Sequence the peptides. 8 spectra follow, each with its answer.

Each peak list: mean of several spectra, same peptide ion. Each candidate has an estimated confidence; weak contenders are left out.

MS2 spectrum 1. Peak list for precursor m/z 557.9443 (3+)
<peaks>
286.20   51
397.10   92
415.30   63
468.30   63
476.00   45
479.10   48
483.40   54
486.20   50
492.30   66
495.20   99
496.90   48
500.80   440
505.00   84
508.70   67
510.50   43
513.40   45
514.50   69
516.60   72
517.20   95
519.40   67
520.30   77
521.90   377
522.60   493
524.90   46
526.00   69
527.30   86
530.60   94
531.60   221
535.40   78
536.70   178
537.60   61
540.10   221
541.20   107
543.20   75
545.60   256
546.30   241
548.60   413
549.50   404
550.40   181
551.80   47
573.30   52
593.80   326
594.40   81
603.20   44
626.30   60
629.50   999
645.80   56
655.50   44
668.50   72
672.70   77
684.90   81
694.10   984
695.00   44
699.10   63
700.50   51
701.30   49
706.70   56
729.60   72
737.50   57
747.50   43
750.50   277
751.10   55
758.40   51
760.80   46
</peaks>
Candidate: GDIEASGSILTTHENK (0.99)
Elemental formula: C69H114N20O28
Matched intensity: 47%
Species: Schizosaccharomyces pombe
Residues whose order the peaks leave open: G1-D2, S6-G7, S8-T11, H13-K16
Explained peaks:
<peaks>
286.20   51 b3
397.10   92 b4-H2O
415.30   63 b4
468.30   63 unassigned
476.00   45 unassigned
479.10   48 unassigned
483.40   54 unassigned
486.20   50 b5
492.30   66 unassigned
495.20   99 unassigned
496.90   48 unassigned
500.80   440 y14^3+
505.00   84 unassigned
508.70   67 unassigned
510.50   43 unassigned
513.40   45 unassigned
514.50   69 unassigned
516.60   72 unassigned
517.20   95 unassigned
519.40   67 unassigned
520.30   77 unassigned
521.90   377 y9^2+
522.60   493 b11^2+
524.90   46 unassigned
526.00   69 unassigned
527.30   86 y4
530.60   94 unassigned
531.60   221 unassigned
535.40   78 unassigned
536.70   178 unassigned
537.60   61 unassigned
540.10   221 unassigned
541.20   107 unassigned
543.20   75 unassigned
545.60   256 unassigned
546.30   241 unassigned
548.60   413 unassigned
549.50   404 unassigned
550.40   181 unassigned
551.80   47 unassigned
573.30   52 unassigned
593.80   326 y11^2+
594.40   81 unassigned
603.20   44 unassigned
626.30   60 unassigned
629.50   999 y12^2+
645.80   56 unassigned
655.50   44 unassigned
668.50   72 unassigned
672.70   77 unassigned
684.90   81 y13-H2O^2+
694.10   984 y13^2+
695.00   44 unassigned
699.10   63 unassigned
700.50   51 unassigned
701.30   49 unassigned
706.70   56 unassigned
729.60   72 unassigned
737.50   57 unassigned
747.50   43 unassigned
750.50   277 y14^2+
751.10   55 unassigned
758.40   51 unassigned
760.80   46 unassigned
</peaks>

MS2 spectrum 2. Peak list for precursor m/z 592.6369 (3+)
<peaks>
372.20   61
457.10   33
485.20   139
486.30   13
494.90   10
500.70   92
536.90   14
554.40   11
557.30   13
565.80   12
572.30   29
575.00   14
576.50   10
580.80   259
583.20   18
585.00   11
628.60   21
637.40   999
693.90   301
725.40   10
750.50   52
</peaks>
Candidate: EFLLSNSFNEIHTPK (0.90)
Elemental formula: C81H122N20O25
Matched intensity: 79%
Species: Schizosaccharomyces pombe
Residues whose order the peaks leave open: E1-F2, S5-K15
Explained peaks:
<peaks>
372.20   61 b3-H2O
457.10   33 unassigned
485.20   139 b4-H2O
486.30   13 b4-H2O isotope
494.90   10 unassigned
500.70   92 y13^3+
536.90   14 unassigned
554.40   11 unassigned
557.30   13 unassigned
565.80   12 unassigned
572.30   29 b5-H2O
575.00   14 unassigned
576.50   10 unassigned
580.80   259 unassigned
583.20   18 unassigned
585.00   11 unassigned
628.60   21 unassigned
637.40   999 y11^2+
693.90   301 y12^2+
725.40   10 unassigned
750.50   52 y13^2+
</peaks>

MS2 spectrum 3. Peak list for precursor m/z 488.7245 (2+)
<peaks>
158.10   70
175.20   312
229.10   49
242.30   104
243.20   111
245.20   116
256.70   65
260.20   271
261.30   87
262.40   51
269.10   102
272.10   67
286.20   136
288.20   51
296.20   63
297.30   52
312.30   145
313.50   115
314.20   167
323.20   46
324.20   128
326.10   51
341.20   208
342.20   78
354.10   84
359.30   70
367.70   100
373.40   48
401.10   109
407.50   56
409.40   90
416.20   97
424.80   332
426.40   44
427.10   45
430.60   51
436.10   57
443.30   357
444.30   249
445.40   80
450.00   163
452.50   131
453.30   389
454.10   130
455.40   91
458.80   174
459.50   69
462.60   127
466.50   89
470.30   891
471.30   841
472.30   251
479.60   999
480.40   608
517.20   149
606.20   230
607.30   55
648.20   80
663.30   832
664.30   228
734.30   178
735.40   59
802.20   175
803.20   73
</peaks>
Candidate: AGNAGYMHR (0.99)
Elemental formula: C40H61N15O12S
Matched intensity: 45%
Residues whose order the peaks leave open: none
Explained peaks:
<peaks>
158.10   70 y1-NH3
175.20   312 y1
229.10   49 unassigned
242.30   104 unassigned
243.20   111 b3
245.20   116 unassigned
256.70   65 unassigned
260.20   271 unassigned
261.30   87 unassigned
262.40   51 unassigned
269.10   102 unassigned
272.10   67 unassigned
286.20   136 unassigned
288.20   51 unassigned
296.20   63 b4-H2O
297.30   52 unassigned
312.30   145 y2
313.50   115 unassigned
314.20   167 b4
323.20   46 unassigned
324.20   128 unassigned
326.10   51 unassigned
341.20   208 unassigned
342.20   78 unassigned
354.10   84 b5-NH3
359.30   70 unassigned
367.70   100 y6^2+
373.40   48 unassigned
401.10   109 unassigned
407.50   56 unassigned
409.40   90 unassigned
416.20   97 unassigned
424.80   332 y7^2+
426.40   44 unassigned
427.10   45 unassigned
430.60   51 unassigned
436.10   57 unassigned
443.30   357 y3
444.30   249 unassigned
445.40   80 unassigned
450.00   163 unassigned
452.50   131 unassigned
453.30   389 y8^2+
454.10   130 unassigned
455.40   91 unassigned
458.80   174 unassigned
459.50   69 unassigned
462.60   127 unassigned
466.50   89 unassigned
470.30   891 unassigned
471.30   841 unassigned
472.30   251 unassigned
479.60   999 precursor-H2O^2+
480.40   608 unassigned
517.20   149 b6-NH3
606.20   230 y4
607.30   55 y4 isotope
648.20   80 b7-NH3
663.30   832 y5
664.30   228 y5 isotope
734.30   178 y6
735.40   59 y6 isotope
802.20   175 b8
803.20   73 b8 isotope
</peaks>

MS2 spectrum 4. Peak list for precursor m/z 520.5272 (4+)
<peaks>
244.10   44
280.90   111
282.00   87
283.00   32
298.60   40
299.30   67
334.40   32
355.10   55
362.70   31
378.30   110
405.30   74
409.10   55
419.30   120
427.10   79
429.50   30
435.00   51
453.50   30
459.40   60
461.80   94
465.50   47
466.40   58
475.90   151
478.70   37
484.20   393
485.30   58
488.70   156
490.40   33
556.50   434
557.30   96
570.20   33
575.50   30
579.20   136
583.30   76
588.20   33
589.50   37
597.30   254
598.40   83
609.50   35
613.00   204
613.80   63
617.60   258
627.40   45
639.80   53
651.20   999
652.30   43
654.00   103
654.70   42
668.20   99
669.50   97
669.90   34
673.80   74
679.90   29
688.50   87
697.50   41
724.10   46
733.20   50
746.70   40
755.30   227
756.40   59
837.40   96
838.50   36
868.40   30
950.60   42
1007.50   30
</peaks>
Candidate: GATDDKGPLIGWISAIEAHK (0.99)
Elemental formula: C93H147N25O29
Matched intensity: 63%
Species: Schizosaccharomyces pombe
Residues whose order the peaks leave open: G1-A2, D4-K6, G7-P8, G11-W12, A18-K20
Explained peaks:
<peaks>
244.10   44 unassigned
280.90   111 unassigned
282.00   87 unassigned
283.00   32 unassigned
298.60   40 unassigned
299.30   67 unassigned
334.40   32 unassigned
355.10   55 y3
362.70   31 unassigned
378.30   110 y7^2+
405.30   74 unassigned
409.10   55 unassigned
419.30   120 unassigned
427.10   79 unassigned
429.50   30 unassigned
435.00   51 unassigned
453.50   30 unassigned
459.40   60 unassigned
461.80   94 unassigned
465.50   47 unassigned
466.40   58 unassigned
475.90   151 b10-H2O^2+
478.70   37 unassigned
484.20   393 y4
485.30   58 y4 isotope
488.70   156 unassigned
490.40   33 unassigned
556.50   434 y10^2+
557.30   96 unassigned
570.20   33 b6-H2O
575.50   30 unassigned
579.20   136 y16^3+ or y5-H2O
583.30   76 unassigned
588.20   33 b6
589.50   37 unassigned
597.30   254 y5
598.40   83 y5 isotope
609.50   35 unassigned
613.00   204 y11^2+
613.80   63 unassigned
617.60   258 y17^3+
627.40   45 unassigned
639.80   53 unassigned
651.20   999 y18^3+
652.30   43 unassigned
654.00   103 b13-H2O^2+
654.70   42 unassigned
668.20   99 y6
669.50   97 y12^2+
669.90   34 unassigned
673.80   74 unassigned
679.90   29 unassigned
688.50   87 unassigned
697.50   41 unassigned
724.10   46 unassigned
733.20   50 unassigned
746.70   40 unassigned
755.30   227 y7
756.40   59 y7 isotope
837.40   96 b9-H2O
838.50   36 b9-H2O isotope
868.40   30 y8
950.60   42 unassigned
1007.50   30 unassigned
</peaks>

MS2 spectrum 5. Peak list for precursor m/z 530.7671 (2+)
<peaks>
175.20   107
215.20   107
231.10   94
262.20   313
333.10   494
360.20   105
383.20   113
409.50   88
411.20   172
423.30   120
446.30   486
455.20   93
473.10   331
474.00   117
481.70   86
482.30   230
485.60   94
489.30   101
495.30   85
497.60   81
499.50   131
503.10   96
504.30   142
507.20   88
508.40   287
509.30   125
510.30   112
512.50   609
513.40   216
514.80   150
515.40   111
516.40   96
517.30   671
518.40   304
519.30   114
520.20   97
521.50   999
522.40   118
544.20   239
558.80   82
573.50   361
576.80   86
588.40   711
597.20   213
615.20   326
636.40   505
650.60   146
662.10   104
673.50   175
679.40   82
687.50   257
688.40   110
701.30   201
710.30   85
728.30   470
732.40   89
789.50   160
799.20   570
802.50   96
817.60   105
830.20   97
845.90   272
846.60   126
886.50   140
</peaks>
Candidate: DDELAALASR (0.99)
Elemental formula: C43H73N13O18
Matched intensity: 52%
Species: Schizosaccharomyces pombe
Residues whose order the peaks leave open: none
Explained peaks:
<peaks>
175.20   107 y1
215.20   107 unassigned
231.10   94 b2
262.20   313 y2
333.10   494 y3
360.20   105 b3
383.20   113 unassigned
409.50   88 unassigned
411.20   172 unassigned
423.30   120 unassigned
446.30   486 y4
455.20   93 b4-H2O
473.10   331 b4
474.00   117 b4 isotope
481.70   86 unassigned
482.30   230 unassigned
485.60   94 unassigned
489.30   101 unassigned
495.30   85 unassigned
497.60   81 unassigned
499.50   131 unassigned
503.10   96 unassigned
504.30   142 unassigned
507.20   88 unassigned
508.40   287 unassigned
509.30   125 unassigned
510.30   112 unassigned
512.50   609 unassigned
513.40   216 unassigned
514.80   150 unassigned
515.40   111 unassigned
516.40   96 unassigned
517.30   671 y5
518.40   304 y5 isotope
519.30   114 unassigned
520.20   97 unassigned
521.50   999 precursor-H2O^2+
522.40   118 unassigned
544.20   239 b5
558.80   82 unassigned
573.50   361 unassigned
576.80   86 unassigned
588.40   711 y6
597.20   213 b6-H2O
615.20   326 b6
636.40   505 unassigned
650.60   146 unassigned
662.10   104 unassigned
673.50   175 unassigned
679.40   82 unassigned
687.50   257 unassigned
688.40   110 unassigned
701.30   201 y7
710.30   85 b7-H2O
728.30   470 b7
732.40   89 unassigned
789.50   160 unassigned
799.20   570 b8
802.50   96 unassigned
817.60   105 unassigned
830.20   97 unassigned
845.90   272 unassigned
846.60   126 unassigned
886.50   140 b9
</peaks>

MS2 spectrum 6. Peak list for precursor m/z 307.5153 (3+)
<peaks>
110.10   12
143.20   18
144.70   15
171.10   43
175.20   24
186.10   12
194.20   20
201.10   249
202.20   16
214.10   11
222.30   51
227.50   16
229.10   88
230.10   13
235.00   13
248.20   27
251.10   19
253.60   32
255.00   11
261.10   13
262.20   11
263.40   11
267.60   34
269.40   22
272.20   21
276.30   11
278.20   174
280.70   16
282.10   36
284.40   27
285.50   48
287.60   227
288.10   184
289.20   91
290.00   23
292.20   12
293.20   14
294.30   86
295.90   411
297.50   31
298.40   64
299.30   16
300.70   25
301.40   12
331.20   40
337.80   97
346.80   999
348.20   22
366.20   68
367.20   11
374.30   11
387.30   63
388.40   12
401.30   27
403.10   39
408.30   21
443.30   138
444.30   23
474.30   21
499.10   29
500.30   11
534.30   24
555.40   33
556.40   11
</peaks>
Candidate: DIHPAVIR (0.99)
Elemental formula: C41H69N13O11
Matched intensity: 49%
Species: Schizosaccharomyces pombe
Residues whose order the peaks leave open: D1-I2, P4-A5
Explained peaks:
<peaks>
110.10   12 unassigned
143.20   18 unassigned
144.70   15 unassigned
171.10   43 unassigned
175.20   24 y1
186.10   12 unassigned
194.20   20 unassigned
201.10   249 a2
202.20   16 unassigned
214.10   11 unassigned
222.30   51 unassigned
227.50   16 unassigned
229.10   88 b2
230.10   13 unassigned
235.00   13 unassigned
248.20   27 unassigned
251.10   19 unassigned
253.60   32 unassigned
255.00   11 unassigned
261.10   13 unassigned
262.20   11 unassigned
263.40   11 unassigned
267.60   34 unassigned
269.40   22 unassigned
272.20   21 unassigned
276.30   11 unassigned
278.20   174 y5^2+
280.70   16 unassigned
282.10   36 unassigned
284.40   27 unassigned
285.50   48 unassigned
287.60   227 unassigned
288.10   184 y2
289.20   91 unassigned
290.00   23 unassigned
292.20   12 unassigned
293.20   14 unassigned
294.30   86 unassigned
295.90   411 unassigned
297.50   31 unassigned
298.40   64 unassigned
299.30   16 unassigned
300.70   25 unassigned
301.40   12 unassigned
331.20   40 unassigned
337.80   97 unassigned
346.80   999 y6^2+
348.20   22 b3-H2O
366.20   68 b3
367.20   11 b3 isotope
374.30   11 unassigned
387.30   63 y3
388.40   12 y3 isotope
401.30   27 unassigned
403.10   39 unassigned
408.30   21 unassigned
443.30   138 unassigned
444.30   23 unassigned
474.30   21 unassigned
499.10   29 unassigned
500.30   11 unassigned
534.30   24 b5
555.40   33 y5
556.40   11 y5 isotope
</peaks>

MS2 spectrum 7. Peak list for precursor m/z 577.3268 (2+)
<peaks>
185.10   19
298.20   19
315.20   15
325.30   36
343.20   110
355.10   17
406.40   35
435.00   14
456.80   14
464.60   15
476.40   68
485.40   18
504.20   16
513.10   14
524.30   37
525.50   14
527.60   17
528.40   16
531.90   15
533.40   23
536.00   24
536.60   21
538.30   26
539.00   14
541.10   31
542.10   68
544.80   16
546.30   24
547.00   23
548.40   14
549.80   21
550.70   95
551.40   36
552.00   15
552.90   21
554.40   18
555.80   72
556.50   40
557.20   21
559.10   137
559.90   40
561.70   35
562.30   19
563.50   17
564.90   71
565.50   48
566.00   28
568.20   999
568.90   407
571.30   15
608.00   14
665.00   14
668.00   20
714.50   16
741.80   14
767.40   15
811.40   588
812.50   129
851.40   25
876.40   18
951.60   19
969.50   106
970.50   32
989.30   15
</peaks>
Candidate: ALGTPEPEVIK (0.99)
Elemental formula: C52H88N12O17
Matched intensity: 52%
Species: Schizosaccharomyces pombe
Residues whose order the peaks leave open: A1-L2, G3-T4, P5-K11
Explained peaks:
<peaks>
185.10   19 unassigned
298.20   19 unassigned
315.20   15 unassigned
325.30   36 b4-H2O
343.20   110 b4
355.10   17 unassigned
406.40   35 y7^2+
435.00   14 unassigned
456.80   14 unassigned
464.60   15 unassigned
476.40   68 unassigned
485.40   18 unassigned
504.20   16 unassigned
513.10   14 unassigned
524.30   37 unassigned
525.50   14 unassigned
527.60   17 unassigned
528.40   16 unassigned
531.90   15 unassigned
533.40   23 unassigned
536.00   24 unassigned
536.60   21 unassigned
538.30   26 unassigned
539.00   14 unassigned
541.10   31 unassigned
542.10   68 unassigned
544.80   16 unassigned
546.30   24 unassigned
547.00   23 unassigned
548.40   14 unassigned
549.80   21 unassigned
550.70   95 unassigned
551.40   36 b6-H2O
552.00   15 unassigned
552.90   21 unassigned
554.40   18 unassigned
555.80   72 unassigned
556.50   40 unassigned
557.20   21 unassigned
559.10   137 unassigned
559.90   40 unassigned
561.70   35 unassigned
562.30   19 unassigned
563.50   17 unassigned
564.90   71 unassigned
565.50   48 unassigned
566.00   28 unassigned
568.20   999 precursor-H2O^2+
568.90   407 unassigned
571.30   15 unassigned
608.00   14 unassigned
665.00   14 unassigned
668.00   20 unassigned
714.50   16 unassigned
741.80   14 unassigned
767.40   15 unassigned
811.40   588 y7
812.50   129 y7 isotope
851.40   25 unassigned
876.40   18 unassigned
951.60   19 unassigned
969.50   106 y9
970.50   32 y9 isotope
989.30   15 unassigned
</peaks>

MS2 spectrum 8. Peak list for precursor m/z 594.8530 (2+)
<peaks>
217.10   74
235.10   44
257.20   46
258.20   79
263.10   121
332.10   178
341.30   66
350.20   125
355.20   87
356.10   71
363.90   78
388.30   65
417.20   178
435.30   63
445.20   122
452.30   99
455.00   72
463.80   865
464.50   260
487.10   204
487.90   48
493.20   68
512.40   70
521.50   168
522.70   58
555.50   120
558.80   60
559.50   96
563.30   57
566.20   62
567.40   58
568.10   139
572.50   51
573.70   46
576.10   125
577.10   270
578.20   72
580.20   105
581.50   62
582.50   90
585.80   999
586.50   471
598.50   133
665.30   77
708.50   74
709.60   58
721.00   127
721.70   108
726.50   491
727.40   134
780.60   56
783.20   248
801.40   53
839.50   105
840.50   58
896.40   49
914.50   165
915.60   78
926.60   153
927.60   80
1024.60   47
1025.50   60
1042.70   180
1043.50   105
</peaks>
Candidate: FDSIKPLLQK (0.99)
Elemental formula: C56H93N13O15
Matched intensity: 55%
Species: Schizosaccharomyces pombe
Residues whose order the peaks leave open: P6-L7
Explained peaks:
<peaks>
217.10   74 unassigned
235.10   44 a2
257.20   46 y2-H2O
258.20   79 y2-NH3
263.10   121 b2
332.10   178 b3-H2O
341.30   66 unassigned
350.20   125 b3
355.20   87 unassigned
356.10   71 unassigned
363.90   78 y6^2+
388.30   65 y3
417.20   178 unassigned
435.30   63 a4
445.20   122 b4-H2O
452.30   99 unassigned
455.00   72 unassigned
463.80   865 y8^2+
464.50   260 unassigned
487.10   204 unassigned
487.90   48 unassigned
493.20   68 unassigned
512.40   70 unassigned
521.50   168 y9^2+
522.70   58 unassigned
555.50   120 unassigned
558.80   60 unassigned
559.50   96 unassigned
563.30   57 a5
566.20   62 unassigned
567.40   58 unassigned
568.10   139 unassigned
572.50   51 unassigned
573.70   46 unassigned
576.10   125 unassigned
577.10   270 unassigned
578.20   72 unassigned
580.20   105 unassigned
581.50   62 unassigned
582.50   90 unassigned
585.80   999 precursor-H2O^2+
586.50   471 unassigned
598.50   133 y5
665.30   77 unassigned
708.50   74 y6-H2O
709.60   58 unassigned
721.00   127 unassigned
721.70   108 unassigned
726.50   491 y6
727.40   134 y6 isotope
780.60   56 unassigned
783.20   248 unassigned
801.40   53 b7
839.50   105 y7
840.50   58 y7 isotope
896.40   49 unassigned
914.50   165 b8
915.60   78 b8 isotope
926.60   153 y8
927.60   80 y8 isotope
1024.60   47 unassigned
1025.50   60 b9-NH3
1042.70   180 b9
1043.50   105 b9 isotope
</peaks>

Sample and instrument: Source species: Schizosaccharomyces pombe. Fragmentation technique: CID. MS2 resolution: low (0.5 m/z tolerance).